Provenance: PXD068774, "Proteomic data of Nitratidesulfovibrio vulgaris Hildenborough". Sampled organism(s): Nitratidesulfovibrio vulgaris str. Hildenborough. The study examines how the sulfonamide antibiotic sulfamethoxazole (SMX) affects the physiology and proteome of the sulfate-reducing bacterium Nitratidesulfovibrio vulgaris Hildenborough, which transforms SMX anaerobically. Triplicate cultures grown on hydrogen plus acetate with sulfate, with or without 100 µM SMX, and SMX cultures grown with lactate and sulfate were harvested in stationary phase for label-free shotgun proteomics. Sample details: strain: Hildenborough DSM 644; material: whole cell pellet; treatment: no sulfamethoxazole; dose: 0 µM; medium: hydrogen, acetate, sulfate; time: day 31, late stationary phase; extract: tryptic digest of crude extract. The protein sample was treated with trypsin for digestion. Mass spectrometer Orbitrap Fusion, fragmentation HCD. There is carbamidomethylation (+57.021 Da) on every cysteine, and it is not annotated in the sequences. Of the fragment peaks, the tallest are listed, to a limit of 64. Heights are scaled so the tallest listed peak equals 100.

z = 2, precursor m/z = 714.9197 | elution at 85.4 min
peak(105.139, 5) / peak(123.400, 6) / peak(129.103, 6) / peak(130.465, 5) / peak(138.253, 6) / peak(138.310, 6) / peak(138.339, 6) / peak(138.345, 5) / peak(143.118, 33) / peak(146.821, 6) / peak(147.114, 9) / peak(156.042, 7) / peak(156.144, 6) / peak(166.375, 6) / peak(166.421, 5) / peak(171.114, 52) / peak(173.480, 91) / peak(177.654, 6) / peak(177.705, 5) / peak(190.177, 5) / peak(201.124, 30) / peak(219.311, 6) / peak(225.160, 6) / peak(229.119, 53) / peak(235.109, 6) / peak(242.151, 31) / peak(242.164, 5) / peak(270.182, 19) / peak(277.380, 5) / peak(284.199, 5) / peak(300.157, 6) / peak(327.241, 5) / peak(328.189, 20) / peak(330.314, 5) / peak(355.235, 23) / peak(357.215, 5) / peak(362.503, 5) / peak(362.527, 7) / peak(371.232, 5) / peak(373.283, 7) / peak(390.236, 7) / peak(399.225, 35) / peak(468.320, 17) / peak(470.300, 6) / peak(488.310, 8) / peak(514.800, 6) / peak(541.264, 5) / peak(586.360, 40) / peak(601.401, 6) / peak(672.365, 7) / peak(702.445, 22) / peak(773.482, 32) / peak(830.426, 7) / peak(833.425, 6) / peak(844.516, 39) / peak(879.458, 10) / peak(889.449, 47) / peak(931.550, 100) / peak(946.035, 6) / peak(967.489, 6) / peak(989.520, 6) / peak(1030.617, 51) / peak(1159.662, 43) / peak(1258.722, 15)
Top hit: AVVEVSAATLDLLK
Confidence: firm
Elemental formula: C64H113N15O21
Theoretical neutral mass: 1427.8235 Da
Share of listed intensity explained: 56%
Source protein: Cyclic pyranopterin monophosphate synthase (moaC, Q72FC5)
Protein positions: 35-48
Species: Nitratidesulfovibrio vulgaris
Stretches of unproven order: A1-V2, T9-L10
Fragment matches:
129.103  y(1)-H2O
143.118  a(2)
147.114  y(1)
171.114  b(2)
201.124  internal-VE-CO
229.119  internal-VE
270.182  b(3)
328.189  internal-VVE
357.215  internal-AATL
371.232  a(4)
373.283  y(3)
399.225  b(4)
470.300  y(4)-H2O
488.310  y(4)
702.445  y(6)
773.482  y(7)
844.516  y(8)
931.550  y(9)
1030.617  y(10)
1159.662  y(11)
1258.722  y(12)
Likely interfering peptide: AAVILISDGEANVGMDPVTAAK (3+, m/z 714.71): b(3) 242.151, b(4) 355.235, y(4) 390.236, b(5) 468.320, y(6) 586.360, y(9) 889.449